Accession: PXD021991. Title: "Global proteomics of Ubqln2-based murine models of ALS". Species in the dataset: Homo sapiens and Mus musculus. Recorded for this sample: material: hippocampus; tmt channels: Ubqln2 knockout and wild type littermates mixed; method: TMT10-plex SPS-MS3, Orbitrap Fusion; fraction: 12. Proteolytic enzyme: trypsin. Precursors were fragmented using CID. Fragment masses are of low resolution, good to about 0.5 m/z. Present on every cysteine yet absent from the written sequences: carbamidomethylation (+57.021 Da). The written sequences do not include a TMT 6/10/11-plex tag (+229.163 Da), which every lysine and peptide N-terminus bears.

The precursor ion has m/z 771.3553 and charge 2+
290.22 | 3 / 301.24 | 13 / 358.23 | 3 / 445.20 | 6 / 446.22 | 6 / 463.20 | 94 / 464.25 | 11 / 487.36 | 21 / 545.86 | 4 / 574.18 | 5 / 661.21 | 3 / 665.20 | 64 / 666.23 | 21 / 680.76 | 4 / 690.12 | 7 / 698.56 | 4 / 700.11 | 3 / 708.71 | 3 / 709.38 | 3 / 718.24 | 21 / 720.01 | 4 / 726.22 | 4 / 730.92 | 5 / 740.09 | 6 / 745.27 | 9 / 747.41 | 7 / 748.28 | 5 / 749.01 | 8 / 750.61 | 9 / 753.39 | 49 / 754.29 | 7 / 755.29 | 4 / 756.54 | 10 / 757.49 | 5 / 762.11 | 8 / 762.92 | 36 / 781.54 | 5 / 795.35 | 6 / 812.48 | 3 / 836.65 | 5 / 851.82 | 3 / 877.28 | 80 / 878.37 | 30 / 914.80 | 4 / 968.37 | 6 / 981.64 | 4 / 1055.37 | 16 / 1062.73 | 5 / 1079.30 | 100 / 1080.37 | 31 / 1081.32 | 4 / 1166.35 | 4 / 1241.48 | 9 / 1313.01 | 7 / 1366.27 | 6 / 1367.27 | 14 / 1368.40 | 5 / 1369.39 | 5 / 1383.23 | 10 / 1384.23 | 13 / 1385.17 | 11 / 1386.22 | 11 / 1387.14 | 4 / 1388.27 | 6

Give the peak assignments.
y4 463.20; y6 +SD 665.20; y9 +STD 968.37; y10 +S 1055.37; y11 +W 1241.48; b1 +A 301.24; b2 +W 487.36; b3 +S 574.18; b4 +S 661.21; b6 +TD 877.28; b8 +SD 1079.30; b9 +S 1166.35; b11 +SN 1367.27; y3-H2O 358.23; y4-H2O 445.20; b5-NH3 745.27; y4 isotope 464.25; y6 isotope 666.23; b6 isotope 878.37; b8 isotope 1080.37; b11 isotope 1368.40

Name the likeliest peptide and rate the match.
1) AWSSTDSDSSNR (prob. 99%)

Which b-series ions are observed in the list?
b1, b2, b3, b4, b6, b8, b9 and b11.

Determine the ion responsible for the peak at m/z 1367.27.
It is b11 at m/z 1367.27: the first 11 residues (AWSSTDSDSSN), charge 1+.